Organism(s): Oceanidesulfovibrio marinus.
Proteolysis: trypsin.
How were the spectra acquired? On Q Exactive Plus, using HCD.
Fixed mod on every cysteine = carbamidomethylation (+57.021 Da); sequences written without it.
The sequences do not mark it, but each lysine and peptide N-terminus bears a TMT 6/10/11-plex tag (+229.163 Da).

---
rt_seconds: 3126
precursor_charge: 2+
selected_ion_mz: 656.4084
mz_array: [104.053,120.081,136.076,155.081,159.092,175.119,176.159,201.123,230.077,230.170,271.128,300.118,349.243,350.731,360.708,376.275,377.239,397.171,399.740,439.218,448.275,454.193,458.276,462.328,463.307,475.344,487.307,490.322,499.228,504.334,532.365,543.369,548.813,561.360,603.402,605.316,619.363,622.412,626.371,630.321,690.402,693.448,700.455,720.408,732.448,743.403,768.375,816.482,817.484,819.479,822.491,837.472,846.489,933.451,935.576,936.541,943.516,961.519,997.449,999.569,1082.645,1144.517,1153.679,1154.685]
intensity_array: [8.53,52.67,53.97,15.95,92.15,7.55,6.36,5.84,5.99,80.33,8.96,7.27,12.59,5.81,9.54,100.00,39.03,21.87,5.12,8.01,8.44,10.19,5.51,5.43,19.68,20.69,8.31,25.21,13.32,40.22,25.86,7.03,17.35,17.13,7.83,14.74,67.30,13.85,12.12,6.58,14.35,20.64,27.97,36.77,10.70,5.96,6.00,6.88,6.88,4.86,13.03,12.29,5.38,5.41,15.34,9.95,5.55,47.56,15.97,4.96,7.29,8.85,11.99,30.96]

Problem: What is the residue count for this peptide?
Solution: A total of 7 residues.

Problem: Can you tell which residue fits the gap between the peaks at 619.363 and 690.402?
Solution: For a gap of 71.039, the match is alanine (A), with residue mass 71.037.

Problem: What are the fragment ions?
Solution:
376.275: y1
475.344: y2
622.412: y3
693.448: y4
822.491: y5
935.576: y6
377.239: b1
490.322: b2
619.363: b3
690.402: b4
837.472: b5
936.541: b6
349.243: a1
462.328: a2
120.081: imm(F)
230.170: whole tag

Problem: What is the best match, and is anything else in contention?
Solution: FLEAFVK
Assignment confidence: confident, 99%
Probable second peptide in the scan: EVM[Oxidation]YNDFVIIGPPSDPAGVK (4+, m/z 656.35): y3 532.365, y4 603.402, b3 605.316, y5 700.455, b4 768.375, b6 997.449, y8 999.569, b7 1144.517